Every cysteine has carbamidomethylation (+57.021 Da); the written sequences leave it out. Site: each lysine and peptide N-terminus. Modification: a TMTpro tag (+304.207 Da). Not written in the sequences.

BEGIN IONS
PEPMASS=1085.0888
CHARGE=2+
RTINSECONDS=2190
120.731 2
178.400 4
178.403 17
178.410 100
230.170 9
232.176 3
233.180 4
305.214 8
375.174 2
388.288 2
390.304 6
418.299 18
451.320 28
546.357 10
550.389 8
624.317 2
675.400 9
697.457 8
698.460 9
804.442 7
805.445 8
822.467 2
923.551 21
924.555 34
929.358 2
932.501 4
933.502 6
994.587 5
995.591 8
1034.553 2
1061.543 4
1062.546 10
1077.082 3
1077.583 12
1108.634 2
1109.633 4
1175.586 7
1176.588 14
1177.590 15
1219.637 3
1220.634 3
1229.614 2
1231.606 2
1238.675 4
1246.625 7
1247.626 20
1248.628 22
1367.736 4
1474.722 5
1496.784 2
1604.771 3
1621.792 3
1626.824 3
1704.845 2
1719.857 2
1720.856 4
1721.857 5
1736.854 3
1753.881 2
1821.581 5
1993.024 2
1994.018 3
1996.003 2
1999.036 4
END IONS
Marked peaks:
mz,ion
305.214,cleaved tag
390.304,a(1)
418.299,b(1)
451.320,y(1)
546.357,b(2)
550.389,y(2)
675.400,b(3)
697.457,y(3)
804.442,b(4)
923.551,y(5)
932.501,b(5)
994.587,y(6)
1061.543,b(6)
1108.634,y(7)
1175.586,b(7)
1246.625,b(8)
Interpretation: LQEEQENAPEFVK
ID confidence: 0.99
Also possible: none close
Modifications: only the fixed ones; Theoretical neutral mass: 2168.1610 Da; Explained intensity: 29%; Bonds covered: 11 of 12; Protein: Protein FAM107B (FAM107B, Q9H098); Protein positions: 101-113; Species: Homo sapiens; Neutral mass: 2168.163 Da

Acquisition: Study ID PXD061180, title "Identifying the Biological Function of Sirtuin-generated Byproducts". The sample analysed here came from Homo sapiens. Sample conditions: strain: HCT116; material: cell lysate; extract: soluble fraction after 48-58 °C heat gradient; multiplexed treatments: water control, O-acetyl-ADP-ribose, ADP-ribose, nicotinamide, NAD, AMP (1 mM each). Protease used: trypsin. Instrument: Orbitrap Fusion Lumos, HCD.